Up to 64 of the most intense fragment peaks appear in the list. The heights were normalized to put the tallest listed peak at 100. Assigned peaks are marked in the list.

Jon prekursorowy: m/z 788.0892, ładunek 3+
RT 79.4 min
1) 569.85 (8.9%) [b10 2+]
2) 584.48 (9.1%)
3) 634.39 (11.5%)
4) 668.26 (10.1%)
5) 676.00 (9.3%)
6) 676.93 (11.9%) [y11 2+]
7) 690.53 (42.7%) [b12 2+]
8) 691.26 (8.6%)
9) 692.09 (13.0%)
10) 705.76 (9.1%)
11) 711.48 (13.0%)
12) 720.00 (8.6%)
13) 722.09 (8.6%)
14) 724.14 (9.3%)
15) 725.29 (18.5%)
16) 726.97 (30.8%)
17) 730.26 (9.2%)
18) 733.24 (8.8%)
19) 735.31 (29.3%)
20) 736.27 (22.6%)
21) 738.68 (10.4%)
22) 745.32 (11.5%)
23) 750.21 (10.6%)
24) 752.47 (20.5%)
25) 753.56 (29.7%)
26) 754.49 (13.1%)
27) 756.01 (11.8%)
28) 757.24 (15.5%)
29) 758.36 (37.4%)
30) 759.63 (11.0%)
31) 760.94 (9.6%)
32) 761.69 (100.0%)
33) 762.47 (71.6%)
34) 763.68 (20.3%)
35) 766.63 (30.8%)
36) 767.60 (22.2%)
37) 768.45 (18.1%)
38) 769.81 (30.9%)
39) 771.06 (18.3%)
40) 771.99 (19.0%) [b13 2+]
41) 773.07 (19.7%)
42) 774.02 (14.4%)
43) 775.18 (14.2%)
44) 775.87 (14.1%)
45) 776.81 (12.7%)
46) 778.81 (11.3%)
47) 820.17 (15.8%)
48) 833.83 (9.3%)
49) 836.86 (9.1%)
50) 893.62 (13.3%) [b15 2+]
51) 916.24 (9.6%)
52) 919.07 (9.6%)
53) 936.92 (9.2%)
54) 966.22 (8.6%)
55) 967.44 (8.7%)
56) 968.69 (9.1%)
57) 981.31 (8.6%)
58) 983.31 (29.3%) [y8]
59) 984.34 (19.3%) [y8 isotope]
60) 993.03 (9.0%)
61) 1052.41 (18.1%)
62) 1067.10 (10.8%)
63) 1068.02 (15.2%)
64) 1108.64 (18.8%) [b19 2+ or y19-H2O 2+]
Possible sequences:
  KLLVDSQLLQQLYQDSDDLK, 99%
Theoretical neutral mass: 2361.2428 Da | Precursor error: +1.3 ppm | Cleavages seen: 5 of 19 | Measured neutral mass: 2361.246 Da | Order taken from the database: K1-L9, Q11-L12, Q14-D15, S16-K20

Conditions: The sample was digested using trypsin. Fragmentation by CID. MS2 resolution: low (0.5 m/z tolerance).